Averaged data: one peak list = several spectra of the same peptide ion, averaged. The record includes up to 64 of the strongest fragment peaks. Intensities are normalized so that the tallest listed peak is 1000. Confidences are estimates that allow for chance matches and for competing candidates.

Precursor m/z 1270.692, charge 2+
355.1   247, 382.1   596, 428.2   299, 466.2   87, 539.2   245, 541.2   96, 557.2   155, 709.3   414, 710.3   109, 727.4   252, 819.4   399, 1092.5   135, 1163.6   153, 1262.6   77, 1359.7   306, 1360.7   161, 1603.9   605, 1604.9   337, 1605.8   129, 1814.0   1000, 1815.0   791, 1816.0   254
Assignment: AGATVVEVPLPFPVASADAIIAEFR
Posterior probability: 90%
Molecular formula: C118H186N28O34 | Share of listed intensity explained: 78% | Order not shown by the fragments: A1-V8, P9-L10, P11-F12, S16-D18, A19-R25
Peak labels: {"1814.0": "y17", "1815.0": "y17 13C", "1603.9": "y15", "382.1": "b5-H2O", "709.3": "b8-H2O", "819.4": "y7", "1604.9": "y15 13C", "1359.7": "y13", "727.4": "b8", "1360.7": "y13 13C", "1163.6": "y11", "1092.5": "y10", "710.3": "b8-H2O 13C", "1262.6": "y12"}

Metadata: Derived from Zea mays. Fragmentation used: HCD. MS2 resolution: low (0.5 m/z tolerance).